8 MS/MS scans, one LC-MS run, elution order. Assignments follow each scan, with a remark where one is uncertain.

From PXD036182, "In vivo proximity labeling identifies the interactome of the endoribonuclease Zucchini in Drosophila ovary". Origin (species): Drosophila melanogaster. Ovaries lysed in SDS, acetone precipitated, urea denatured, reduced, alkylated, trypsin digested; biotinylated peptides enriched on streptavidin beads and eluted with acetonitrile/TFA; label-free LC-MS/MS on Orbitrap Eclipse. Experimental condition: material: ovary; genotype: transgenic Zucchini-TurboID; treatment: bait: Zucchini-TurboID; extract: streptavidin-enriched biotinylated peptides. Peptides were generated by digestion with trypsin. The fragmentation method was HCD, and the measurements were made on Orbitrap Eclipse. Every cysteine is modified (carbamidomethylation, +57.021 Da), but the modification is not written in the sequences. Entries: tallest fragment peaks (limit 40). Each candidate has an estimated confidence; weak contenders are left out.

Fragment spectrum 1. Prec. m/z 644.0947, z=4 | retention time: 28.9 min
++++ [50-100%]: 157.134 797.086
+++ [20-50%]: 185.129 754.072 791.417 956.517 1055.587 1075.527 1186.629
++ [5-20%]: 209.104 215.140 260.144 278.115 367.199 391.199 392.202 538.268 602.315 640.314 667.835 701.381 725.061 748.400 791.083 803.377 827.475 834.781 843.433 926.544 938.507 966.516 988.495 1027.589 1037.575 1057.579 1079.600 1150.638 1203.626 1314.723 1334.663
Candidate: ALESTNARLALVMKSGKYCLGYK
Assignment confidence: 0.99
Mods: only the fixed ones | Molecular formula: C113H189N31O33S2 | Theoretical neutral mass: 2572.3505 Da | Observed mass: 2572.350 Da
Marked peaks: a2 (157.134), b2 (185.129), MK internal (260.144), y3 (367.199), y9²⁺ (538.268), y10²⁺ (602.315), y5 (640.314), y11²⁺ (667.835), y19³⁺ (725.061), y20³⁺ (754.072), y21³⁺ (797.086), y6 (803.377), y22³⁺ (834.781), b8 (843.433), b9-H2O (938.507), b9 (956.517), y8 (988.495), y9 (1075.527), y10 (1203.626), y11 (1334.663)

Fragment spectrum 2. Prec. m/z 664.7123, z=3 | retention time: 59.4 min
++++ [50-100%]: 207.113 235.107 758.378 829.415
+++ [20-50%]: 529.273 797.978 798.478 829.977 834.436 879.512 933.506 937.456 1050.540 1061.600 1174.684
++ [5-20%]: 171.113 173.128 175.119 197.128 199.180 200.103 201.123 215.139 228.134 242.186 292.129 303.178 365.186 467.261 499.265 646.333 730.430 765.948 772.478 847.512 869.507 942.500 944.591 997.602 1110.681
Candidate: YAVGAAATILKVDQIIM[Oxidation]AK
Assignment confidence: 0.99
Mods: oxidation on M17 | Molecular formula: C90H154N22O26S | Theoretical neutral mass: 1991.1125 Da | Observed mass: 1991.115 Da
Marked peaks: AV internal (171.113), TI-H2O internal (197.128), GAA internal (200.103), y2-NH3 (201.123), a2 (207.113), TI internal (215.139), AVG internal (228.134), b2 (235.107), LK internal (242.186), y3 (365.186), y8²⁺ (467.261), y13²⁺ (730.430), y14²⁺ (765.948), y16-CH4SO²⁺ (797.978), y16-CH4SO²⁺ isotope (798.478), y16²⁺ (829.977), y7 (834.436), y17-CH4SO²⁺ (847.512), y8-CH4SO (869.507), y17²⁺ (879.512), y8 (933.506), y9-CH4SO (997.602), y9 (1061.600), y10-CH4SO (1110.681), y10 (1174.684)

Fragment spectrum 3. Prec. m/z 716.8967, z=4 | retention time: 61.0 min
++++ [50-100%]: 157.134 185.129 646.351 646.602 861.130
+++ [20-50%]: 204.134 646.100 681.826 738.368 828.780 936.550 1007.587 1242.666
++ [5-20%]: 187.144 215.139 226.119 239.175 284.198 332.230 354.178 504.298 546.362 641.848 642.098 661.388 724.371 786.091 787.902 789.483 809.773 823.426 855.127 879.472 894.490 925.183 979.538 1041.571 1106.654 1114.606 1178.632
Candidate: ALVPGAGAFEVRAYNELVAFKDTIKGK
Assignment confidence: 0.99
Mods: none | Molecular formula: C132H210N34O37 | Theoretical neutral mass: 2863.5596 Da | Observed mass: 2863.558 Da
Marked peaks: a2 (157.134), b2 (185.129), TI-CO internal (187.144), y2 (204.134), TI internal (215.139), PGA internal (226.119), b3 (284.198), y3 (332.230), PGAGA internal (354.178), y9²⁺ (504.298), y5 (546.362), y24⁴⁺ (646.100), y24⁴⁺ isotope (646.351), y24⁴⁺ 2nd isotope (646.602), y6 (661.388), y21³⁺ (786.091), y7 (789.483), y22³⁺ (809.773), b16²⁺ (823.426), y23³⁺ (828.780), y24³⁺ (861.130), y8 (936.550), y9 (1007.587), y10 (1106.654), y19²⁺ (1114.606), y21²⁺ (1178.632), y23²⁺ (1242.666)

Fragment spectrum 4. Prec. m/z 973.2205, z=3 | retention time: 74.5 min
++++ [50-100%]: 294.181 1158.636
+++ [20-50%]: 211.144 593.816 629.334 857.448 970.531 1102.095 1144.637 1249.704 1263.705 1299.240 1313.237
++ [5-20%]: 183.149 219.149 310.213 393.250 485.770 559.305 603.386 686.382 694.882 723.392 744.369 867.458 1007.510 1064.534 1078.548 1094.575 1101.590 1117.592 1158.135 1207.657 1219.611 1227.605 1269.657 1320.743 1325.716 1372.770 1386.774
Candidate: FVGPFTRPVVTIMTLRNNSALPLVFK
Assignment confidence: 0.60
Other candidates: another sequence or form 0.40
Observed mass: 2916.640 Da
Marked peaks: a2 (219.149), y2 (294.181), PLV internal (310.213), y3 (393.250), y5 (603.386), b13²⁺ (723.392), b20²⁺ (1101.590), b21²⁺ (1158.135), y23-NH3²⁺ (1299.240)

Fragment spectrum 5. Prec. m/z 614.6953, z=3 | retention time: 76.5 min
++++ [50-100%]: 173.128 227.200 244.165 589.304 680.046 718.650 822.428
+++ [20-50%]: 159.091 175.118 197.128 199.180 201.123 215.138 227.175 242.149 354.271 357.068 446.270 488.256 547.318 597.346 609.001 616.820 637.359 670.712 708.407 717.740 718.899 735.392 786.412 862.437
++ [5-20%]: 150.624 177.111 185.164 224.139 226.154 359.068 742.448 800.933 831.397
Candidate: LLLLAIETLSSVTGAQGR
Assignment confidence: 0.90
Mods: none | Molecular formula: C81H144N22O26 | Theoretical neutral mass: 1841.0622 Da | Observed mass: 1841.064 Da
Marked peaks: y1 (175.118), a2 (199.180), b2 (227.175), y5 (488.256), y6 (589.304), y9 (862.437)

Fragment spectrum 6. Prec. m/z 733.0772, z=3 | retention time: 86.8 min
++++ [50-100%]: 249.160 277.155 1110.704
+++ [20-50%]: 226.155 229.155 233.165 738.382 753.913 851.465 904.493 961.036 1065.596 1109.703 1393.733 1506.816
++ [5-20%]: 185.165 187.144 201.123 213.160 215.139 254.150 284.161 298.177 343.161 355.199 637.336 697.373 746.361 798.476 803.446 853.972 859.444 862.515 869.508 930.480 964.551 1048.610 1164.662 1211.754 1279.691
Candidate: YLLTTVINDVTLLTGKMSSK
Assignment confidence: 0.99
Mods: none | Molecular formula: C98H169N23O31S | Theoretical neutral mass: 2196.2076 Da | Observed mass: 2196.210 Da
Marked peaks: VI-CO internal (185.165), LT-CO internal (187.144), TV internal (201.123), VI internal (213.160), LT internal (215.139), a2 (249.160), b2 (277.155), IND internal (343.161), y6 (637.336), y13²⁺ (697.373), y7 (738.382), y14²⁺ (753.913), y15²⁺ (803.446), y8 (851.465), y16²⁺ (853.972), y17²⁺ (904.493), y18²⁺ (961.036), y9 (964.551), y10 (1065.596), y11 (1164.662), y12 (1279.691), y13 (1393.733), y14 (1506.816)

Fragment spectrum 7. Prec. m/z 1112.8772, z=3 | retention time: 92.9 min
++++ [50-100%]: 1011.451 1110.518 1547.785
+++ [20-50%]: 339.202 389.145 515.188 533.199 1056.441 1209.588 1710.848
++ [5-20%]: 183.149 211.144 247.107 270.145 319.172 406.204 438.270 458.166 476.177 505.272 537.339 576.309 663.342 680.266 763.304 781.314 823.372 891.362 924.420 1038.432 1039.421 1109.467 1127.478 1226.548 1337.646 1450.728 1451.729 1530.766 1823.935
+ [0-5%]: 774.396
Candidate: [Gln->pyro-Glu]-QYNSGFTQFAVSSLLYPLQVVSTCSAVSGSR
Assignment confidence: 0.99
Mods: cyclisation to pyroglutamate on the N-terminus | Molecular formula: C148H226N38O48S | Theoretical neutral mass: 3335.6132 Da | Observed mass: 3335.610 Da
Marked peaks: PL-CO internal (183.149), PL internal (211.144), a2 (247.107), y3 (319.172), PLQ internal (339.202), b3 (389.145), y4 (406.204), PLQV internal (438.270), b4-H2O (458.166), b4 (476.177), y5 (505.272), b5-H2O (515.188), b5 (533.199), PLQVV internal (537.339), y6 (576.309), y7 (663.342), b6 (680.266), b7-H2O (763.304), y15²⁺ (774.396), b7 (781.314), y8 (823.372), b8-H2O (891.362), y9 (924.420), y10 (1011.451), b9-H2O (1038.432), b9-NH3 (1039.421), b9 (1056.441), b10-H2O (1109.467), y11 (1110.518), b10 (1127.478), y12 (1209.588), b11 (1226.548), y13 (1337.646), y14 (1450.728), y14 isotope (1451.729), y15-NH3 (1530.766), y15 (1547.785), y16 (1710.848), y17 (1823.935)

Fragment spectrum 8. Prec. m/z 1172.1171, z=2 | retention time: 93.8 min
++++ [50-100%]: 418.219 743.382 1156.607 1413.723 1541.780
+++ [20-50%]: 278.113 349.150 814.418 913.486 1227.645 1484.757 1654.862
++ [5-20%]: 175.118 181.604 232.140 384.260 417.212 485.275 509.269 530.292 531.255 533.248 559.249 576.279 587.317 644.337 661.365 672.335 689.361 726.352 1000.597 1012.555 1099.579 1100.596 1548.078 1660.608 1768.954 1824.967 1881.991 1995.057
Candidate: YNALGGILGAWAGSVVAPLDWGR
Assignment confidence: 0.99
Mods: none | Molecular formula: C109H163N29O29 | Theoretical neutral mass: 2342.2172 Da | Observed mass: 2342.220 Da
Marked peaks: y1 (175.118), y2 (232.140), b2 (278.113), b3 (349.150), y3 (418.219), y4 (533.248), b6-NH3 (559.249), b6 (576.279), a7 (661.365), b7-NH3 (672.335), b7 (689.361), y6-NH3 (726.352), y6 (743.382), y7 (814.418), y8 (913.486), y9 (1012.555), y10 (1099.579), y11 (1156.607), y12 (1227.645), y13 (1413.723), y14 (1484.757), y15 (1541.780), y16 (1654.862), y18 (1824.967), y19 (1881.991)